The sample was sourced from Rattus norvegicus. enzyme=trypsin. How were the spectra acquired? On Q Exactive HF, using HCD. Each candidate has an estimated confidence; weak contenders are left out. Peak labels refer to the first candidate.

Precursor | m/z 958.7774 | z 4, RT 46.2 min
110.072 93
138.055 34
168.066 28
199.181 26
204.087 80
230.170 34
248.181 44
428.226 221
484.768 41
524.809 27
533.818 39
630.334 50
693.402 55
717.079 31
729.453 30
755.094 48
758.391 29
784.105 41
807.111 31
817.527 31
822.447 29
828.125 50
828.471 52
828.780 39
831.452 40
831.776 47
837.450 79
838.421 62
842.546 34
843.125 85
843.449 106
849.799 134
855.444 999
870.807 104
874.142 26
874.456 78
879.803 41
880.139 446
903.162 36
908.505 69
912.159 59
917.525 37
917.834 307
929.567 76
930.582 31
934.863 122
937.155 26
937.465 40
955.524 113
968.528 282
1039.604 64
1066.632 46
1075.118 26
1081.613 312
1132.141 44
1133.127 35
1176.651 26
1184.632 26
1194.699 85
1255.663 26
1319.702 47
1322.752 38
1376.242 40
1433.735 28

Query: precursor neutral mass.
Evaluating 4 × (m/z − 1.00728) gives 3831.080 Da.

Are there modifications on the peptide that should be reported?
Yes: a TMT 6/10/11-plex tag on the N-terminus, carbamidomethylation on C3, a TMT 6/10/11-plex tag on K10 and carbamidomethylation on C18.

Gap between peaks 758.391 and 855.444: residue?
Observed difference: 97.053. Matching residue: proline (P). Residue mass: 97.053.

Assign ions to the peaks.
110.072 = Imm-H, 230.170 = intact tag, 428.226 = y7++, 484.768 = y8++, 524.809 = b7-H2O++, 533.818 = b7++, 630.334 = y5+, 693.402 = b14+++, 717.079 = b15+++, 729.453 = b4+, 755.094 = b16+++, 758.391 = y6+, 784.105 = b17+++, 837.450 = b18+++, 838.421 = y7-NH3+, 842.546 = b5+, 855.444 = y7+, 880.139 = b19+++, 917.834 = b20+++, 929.567 = b6+, 955.524 = b21+++, 968.528 = y8+, 1039.604 = b14++, 1066.632 = b7+, 1075.118 = b15++, 1081.613 = y9+, 1132.141 = b16++, 1194.699 = y10+, 1255.663 = b18++, 1319.702 = b19++, 1322.752 = y11+, 1376.242 = b20++

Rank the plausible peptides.
[TMT6plex]-IIC[Carbamidomethyl]ILSHPIK[TMT6plex]NTNDANSC[Carbamidomethyl]QIIIPQNQVNR
How sure: 99%
Alternatives: none

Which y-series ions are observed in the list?
y5, y6, y7, y8, y9, y10 and y11.

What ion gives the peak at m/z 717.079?
You are looking at b15+++ at m/z 717.079, which corresponds to the first 15 residues (IICILSHPIKNTNDA), charge 3+.